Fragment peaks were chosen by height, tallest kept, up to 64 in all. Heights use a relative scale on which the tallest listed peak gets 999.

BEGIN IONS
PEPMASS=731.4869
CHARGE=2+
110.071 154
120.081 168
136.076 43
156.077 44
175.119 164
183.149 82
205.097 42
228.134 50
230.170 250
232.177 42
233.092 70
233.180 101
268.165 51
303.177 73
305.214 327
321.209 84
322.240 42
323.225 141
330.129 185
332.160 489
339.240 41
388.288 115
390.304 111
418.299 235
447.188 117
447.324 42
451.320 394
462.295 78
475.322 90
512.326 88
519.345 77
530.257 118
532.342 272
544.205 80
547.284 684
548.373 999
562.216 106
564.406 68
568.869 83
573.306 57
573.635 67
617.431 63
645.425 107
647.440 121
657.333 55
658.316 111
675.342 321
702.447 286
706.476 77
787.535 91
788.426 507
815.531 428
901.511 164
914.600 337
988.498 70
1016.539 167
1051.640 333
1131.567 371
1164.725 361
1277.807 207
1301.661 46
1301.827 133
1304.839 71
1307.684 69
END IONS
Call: (tmtpro)-LNLGIVPK(tmtpro) (0.99)
Modified residues: a TMTpro tag on the N-terminus and a TMTpro tag on K8 | Formula: C56[13C]14H122N12[15N]4O16 | Matched intensity: 34% | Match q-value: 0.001 | From protein: Phosphatidylinositol 4-kinase type 2-beta (Pi4k2b, Q8CBQ5) | Organism: Mus musculus | Precursor neutral mass: 1460.959 Da | Order taken from the database: none
Fragment ions:
451.320 → y1 +K(tmtpro)
548.373 → y2 +P
647.440 → y3 +V
418.299 → b1 +(tmtpro)-L
532.342 → b2 +N
645.425 → b3 +L
702.447 → b4 +G
815.531 → b5 +I
914.600 → b6 +V
390.304 → a1
617.431 → a3
787.535 → a5
305.214 → intact tag

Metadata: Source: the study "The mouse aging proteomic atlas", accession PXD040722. Biological source: Mus musculus. Sample conditions: strain: C57BL/6J; genotype: wild type; mixed in run: ages 6, 15, 24 and 30 months. The protease used was trypsin. Acquired on Orbitrap Fusion Lumos.